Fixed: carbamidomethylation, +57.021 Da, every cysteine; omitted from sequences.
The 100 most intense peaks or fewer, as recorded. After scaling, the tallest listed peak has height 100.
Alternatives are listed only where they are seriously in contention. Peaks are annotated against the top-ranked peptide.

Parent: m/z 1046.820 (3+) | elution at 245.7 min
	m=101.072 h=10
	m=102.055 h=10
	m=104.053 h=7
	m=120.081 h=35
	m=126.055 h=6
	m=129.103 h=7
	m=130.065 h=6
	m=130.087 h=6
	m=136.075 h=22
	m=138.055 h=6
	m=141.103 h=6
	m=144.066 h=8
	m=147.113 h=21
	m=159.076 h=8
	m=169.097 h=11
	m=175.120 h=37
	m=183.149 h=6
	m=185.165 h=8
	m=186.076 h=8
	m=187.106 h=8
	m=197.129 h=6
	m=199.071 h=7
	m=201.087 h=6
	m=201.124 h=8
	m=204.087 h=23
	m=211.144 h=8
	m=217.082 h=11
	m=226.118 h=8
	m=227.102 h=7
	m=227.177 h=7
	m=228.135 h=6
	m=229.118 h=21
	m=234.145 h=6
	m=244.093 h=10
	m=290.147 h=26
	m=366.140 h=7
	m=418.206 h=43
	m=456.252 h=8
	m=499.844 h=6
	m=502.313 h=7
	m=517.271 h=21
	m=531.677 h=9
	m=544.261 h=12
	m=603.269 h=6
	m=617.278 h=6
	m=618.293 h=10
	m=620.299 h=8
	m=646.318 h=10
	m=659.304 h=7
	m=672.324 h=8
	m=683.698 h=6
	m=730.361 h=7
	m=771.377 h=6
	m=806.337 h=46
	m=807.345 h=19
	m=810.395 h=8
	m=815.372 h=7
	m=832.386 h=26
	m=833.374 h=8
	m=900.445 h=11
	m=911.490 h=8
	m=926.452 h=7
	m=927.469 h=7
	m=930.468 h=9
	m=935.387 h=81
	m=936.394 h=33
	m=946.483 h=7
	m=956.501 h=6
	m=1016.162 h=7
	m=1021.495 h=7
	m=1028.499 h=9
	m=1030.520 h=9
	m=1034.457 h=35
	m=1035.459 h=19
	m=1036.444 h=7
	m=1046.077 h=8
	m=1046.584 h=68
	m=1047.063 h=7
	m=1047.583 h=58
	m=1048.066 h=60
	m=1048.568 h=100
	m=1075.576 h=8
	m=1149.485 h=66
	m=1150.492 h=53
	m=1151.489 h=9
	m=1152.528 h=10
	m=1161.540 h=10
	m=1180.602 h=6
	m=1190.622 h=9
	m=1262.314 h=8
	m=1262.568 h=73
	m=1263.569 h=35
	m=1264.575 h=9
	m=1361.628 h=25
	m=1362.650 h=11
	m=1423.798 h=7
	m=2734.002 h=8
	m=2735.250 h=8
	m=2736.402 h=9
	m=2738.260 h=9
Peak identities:
175.120 → y1 +R
290.147 → y2 +D
418.206 → y3 +Q
517.271 → y4 +V
646.318 → y5 +E
806.337 → y6 +C
935.387 → y7 +E
1034.457 → y8 +V
1149.485 → y9 +D
1262.568 → y10 +L
1361.628 → y11 +V
159.076 → b2 +GT
618.293 → b6
832.386 → b8 +DV
1161.540 → b11 +LTD
672.324 → y11-H2O²⁺
815.372 → b8-NH3
927.469 → b9-H2O
1028.499 → b10-H2O
199.071 → internal TD-H2O
201.087 → internal AE
201.124 → internal SL
217.082 → internal TD
228.135 → internal VQ
229.118 → internal DL
244.093 → internal QD
101.072 → immonium Q
102.055 → immonium E
104.053 → immonium M
807.345 → y6 M+1
936.394 → y7 M+1
1035.459 → y8 M+1
1150.492 → y9 M+1
1151.489 → y9 M+2
1263.569 → y10 M+1
1264.575 → y10 M+2
First choice: GTMSLQDVLTDLSAESEVLDVECEVQDR
Posterior probability: 99%
Matched intensity: 50%; Bond coverage: 15 of 27; Species: Homo sapiens; Measured neutral mass: 3137.438 Da; Order taken from the database: G1-T2, M3-Q6, D7-V8, L9-D11, L12-E17

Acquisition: The sample derives from Homo sapiens. The peptides come from proteins digested with trypsin. The experiment used HCD for fragmentation.